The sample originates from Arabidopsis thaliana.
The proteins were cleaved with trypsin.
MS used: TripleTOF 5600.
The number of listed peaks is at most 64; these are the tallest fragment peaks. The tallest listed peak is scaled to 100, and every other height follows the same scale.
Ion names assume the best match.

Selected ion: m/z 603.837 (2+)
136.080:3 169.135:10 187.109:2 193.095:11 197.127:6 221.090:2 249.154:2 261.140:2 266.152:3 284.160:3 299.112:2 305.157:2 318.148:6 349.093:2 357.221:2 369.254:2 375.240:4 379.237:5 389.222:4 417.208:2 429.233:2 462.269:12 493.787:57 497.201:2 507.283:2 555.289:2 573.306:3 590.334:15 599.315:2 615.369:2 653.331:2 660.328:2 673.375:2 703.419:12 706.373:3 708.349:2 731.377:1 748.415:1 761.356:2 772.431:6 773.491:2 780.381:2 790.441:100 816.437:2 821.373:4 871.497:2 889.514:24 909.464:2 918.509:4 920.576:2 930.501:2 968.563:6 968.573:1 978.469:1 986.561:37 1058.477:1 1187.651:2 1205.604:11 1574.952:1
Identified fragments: y3+ (375.240), y4+ (462.269), y5+ (590.334), y6+ (703.419), y7+ (790.441), y8+ (889.514), y9+ (986.561), y9++ (493.787), b2+ (221.090), b3+ (318.148), b4+ (417.208), y3-H2O+ (357.221), y5-NH3+ (573.306), y7-H2O+ (772.431), y8-H2O+ (871.497), y9-H2O+ (968.563), b6-H2O+ (599.315), a2+ (193.095), a4+ (389.222), internal VS (187.109), internal PVS-H2O (266.152), internal PVS (284.160)
Peptide call: GYPVSIQSLSR 99%
Monoisotopic mass: 1205.6404 Da
Explained intensity: 76%
Bonds covered: 7 of 10
Precursor neutral mass: 1205.659 Da